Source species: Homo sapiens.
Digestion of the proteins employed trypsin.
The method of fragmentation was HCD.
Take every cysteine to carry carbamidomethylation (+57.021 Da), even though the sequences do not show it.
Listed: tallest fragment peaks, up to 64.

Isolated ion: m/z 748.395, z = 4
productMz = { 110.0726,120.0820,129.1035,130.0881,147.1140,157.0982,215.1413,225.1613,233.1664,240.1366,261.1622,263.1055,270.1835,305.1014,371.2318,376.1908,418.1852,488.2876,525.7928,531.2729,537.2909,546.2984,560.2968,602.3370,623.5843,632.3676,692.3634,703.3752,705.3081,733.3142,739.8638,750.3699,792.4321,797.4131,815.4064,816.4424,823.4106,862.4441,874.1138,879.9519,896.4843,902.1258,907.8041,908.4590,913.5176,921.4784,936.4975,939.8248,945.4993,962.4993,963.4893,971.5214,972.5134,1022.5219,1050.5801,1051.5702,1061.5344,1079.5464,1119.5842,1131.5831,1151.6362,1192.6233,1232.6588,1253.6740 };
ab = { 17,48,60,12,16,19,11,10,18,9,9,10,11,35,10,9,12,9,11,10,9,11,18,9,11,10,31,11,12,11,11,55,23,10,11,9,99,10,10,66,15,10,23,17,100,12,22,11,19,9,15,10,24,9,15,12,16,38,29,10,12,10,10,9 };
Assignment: GVLTTEKQN[Deamidated]FLLFDMTTHPLTNNNIK
P(correct): 0.50
Competing matches: GVLTTEKQ[Deamidated]NFLLFDMTTHPLTNNNIK (confidence 0.45)
Organism: Homo sapiens
Peak identities under the best match:
imm. H 110.0726
imm. F 120.0820
a(2) 129.1035
y(1)-NH3 130.0881
y(1) 147.1140
b(2) 157.0982
int(LT) 215.1413
int(FL-CO) 233.1664
int(FL) 261.1622
int(N[Deamidated]F) 263.1055
b(3) 270.1835
b(4) 371.2318
int(N[Deamidated]FL) 376.1908
y(4) 488.2876
y(9)++ 525.7928
b(10)++ 560.2968
y(5) 602.3370
y(12)++ 692.3634
y(6) 703.3752
y(20)+++ 797.4131
y(14)++ 823.4106
y(22)+++ 874.1138
y(15)++ 879.9519
y(8)-NH3 896.4843
y(23)+++ 907.8041
y(8) 913.5176
y(16)++ 936.4975
y(24)+++ 945.4993
b(9) 972.5134
y(9) 1050.5801
b(19)-NH3++ 1079.5464
b(10) 1119.5842
y(19)++ 1131.5831
y(10) 1151.6362
b(11) 1232.6588